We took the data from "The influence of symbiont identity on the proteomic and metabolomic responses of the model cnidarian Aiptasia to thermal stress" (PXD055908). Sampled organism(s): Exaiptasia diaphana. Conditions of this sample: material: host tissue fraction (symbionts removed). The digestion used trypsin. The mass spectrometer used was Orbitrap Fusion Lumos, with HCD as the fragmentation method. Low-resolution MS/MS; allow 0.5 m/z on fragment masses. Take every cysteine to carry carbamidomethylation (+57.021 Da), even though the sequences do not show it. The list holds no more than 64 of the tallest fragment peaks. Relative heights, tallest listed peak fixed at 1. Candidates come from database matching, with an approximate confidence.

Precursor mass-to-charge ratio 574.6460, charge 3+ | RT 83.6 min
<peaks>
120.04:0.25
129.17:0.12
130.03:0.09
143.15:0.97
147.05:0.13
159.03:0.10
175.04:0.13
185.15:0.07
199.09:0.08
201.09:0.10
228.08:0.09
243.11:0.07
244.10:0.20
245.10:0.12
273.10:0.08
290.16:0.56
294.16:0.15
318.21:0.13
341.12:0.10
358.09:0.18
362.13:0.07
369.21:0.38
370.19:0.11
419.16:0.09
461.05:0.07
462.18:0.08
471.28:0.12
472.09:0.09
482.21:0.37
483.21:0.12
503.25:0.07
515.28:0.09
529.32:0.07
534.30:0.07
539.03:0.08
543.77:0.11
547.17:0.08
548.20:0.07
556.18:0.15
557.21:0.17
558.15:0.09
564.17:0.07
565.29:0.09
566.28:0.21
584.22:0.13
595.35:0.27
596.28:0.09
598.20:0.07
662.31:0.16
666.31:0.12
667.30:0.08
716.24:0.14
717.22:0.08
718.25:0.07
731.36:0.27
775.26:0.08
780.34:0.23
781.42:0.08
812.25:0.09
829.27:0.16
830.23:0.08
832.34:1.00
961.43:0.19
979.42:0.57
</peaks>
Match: NQQTDEILNAILPPR (99%)
Bond coverage: 9 of 14 | Protein match: 33 kDa inner dynein arm light chain, axonemal (A0A913YGQ4) | Position in protein: 6-20 | Species: Exaiptasia diaphana | Observed mass: 1720.916 Da | Order not shown by the fragments: N1-Q2, Q3-E6
Assigned peaks: y1 = 175.04, y3 = 369.21, y3²⁺ = 185.15, y4 = 482.21, y5 = 595.35, y6 = 666.31, y7 = 780.34, b2 = 243.11, b6 = 716.24, b7 = 829.27, b10²⁺ = 564.17, y13-H2O²⁺ = 731.36, y3 iso1 = 370.19, y4 iso1 = 483.21, y5 iso1 = 596.28, b6 iso1 = 717.22, y7 iso1 = 781.42, b7 iso1 = 830.23